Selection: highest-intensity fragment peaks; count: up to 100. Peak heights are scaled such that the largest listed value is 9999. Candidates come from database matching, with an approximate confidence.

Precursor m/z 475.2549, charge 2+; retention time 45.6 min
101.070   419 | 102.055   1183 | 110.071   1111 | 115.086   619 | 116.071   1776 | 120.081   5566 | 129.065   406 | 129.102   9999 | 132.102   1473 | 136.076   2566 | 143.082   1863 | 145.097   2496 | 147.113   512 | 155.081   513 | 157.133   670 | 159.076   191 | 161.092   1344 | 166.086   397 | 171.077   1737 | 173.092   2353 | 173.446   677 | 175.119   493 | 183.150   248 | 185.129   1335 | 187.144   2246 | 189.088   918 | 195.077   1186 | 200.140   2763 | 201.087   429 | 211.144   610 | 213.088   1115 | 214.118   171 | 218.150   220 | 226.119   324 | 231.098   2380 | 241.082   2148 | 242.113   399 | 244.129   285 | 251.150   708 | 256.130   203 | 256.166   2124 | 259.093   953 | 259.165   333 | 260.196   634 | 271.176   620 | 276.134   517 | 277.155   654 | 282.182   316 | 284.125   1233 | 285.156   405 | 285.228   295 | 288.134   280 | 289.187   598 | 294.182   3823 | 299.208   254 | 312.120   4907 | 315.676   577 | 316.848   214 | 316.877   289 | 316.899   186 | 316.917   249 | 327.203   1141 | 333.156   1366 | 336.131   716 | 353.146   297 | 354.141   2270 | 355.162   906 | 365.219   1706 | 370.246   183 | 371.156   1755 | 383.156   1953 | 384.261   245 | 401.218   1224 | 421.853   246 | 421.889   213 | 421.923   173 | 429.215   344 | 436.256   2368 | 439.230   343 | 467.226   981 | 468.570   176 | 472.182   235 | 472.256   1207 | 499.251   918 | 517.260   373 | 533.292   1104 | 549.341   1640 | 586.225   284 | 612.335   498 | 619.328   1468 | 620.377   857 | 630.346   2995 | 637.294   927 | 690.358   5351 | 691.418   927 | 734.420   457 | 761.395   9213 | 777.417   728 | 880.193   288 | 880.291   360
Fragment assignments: 102.055 [a1], 120.081 [imm. F], 166.086 [y1], 231.098 [a2], 241.082 [b2-H2O], 256.166 [internal-AAL], 259.093 [b2], 271.176 [internal-AAK], 277.155 [y2-NH3], 294.182 [y2], 312.120 [b3-H2O], 327.203 [internal-AALA], 365.219 [y3], 383.156 [b4-H2O], 384.261 [internal-LAAK], 436.256 [y4], 549.341 [y5], 620.377 [y6], 691.418 [y7]
First choice: EEAALAAKF [very strong]
Formula: C43H68N10O14; Mass error: +3.8 ppm; Bonds covered: 7 of 8; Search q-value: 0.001; Organism: Homo sapiens; Precursor neutral mass: 948.495 Da; Residues whose order the peaks leave open: none

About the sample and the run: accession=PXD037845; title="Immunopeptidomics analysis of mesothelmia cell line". This one is from Homo sapiens. Peptides analyzed as is, no protease digest. These spectra were measured on Orbitrap Fusion.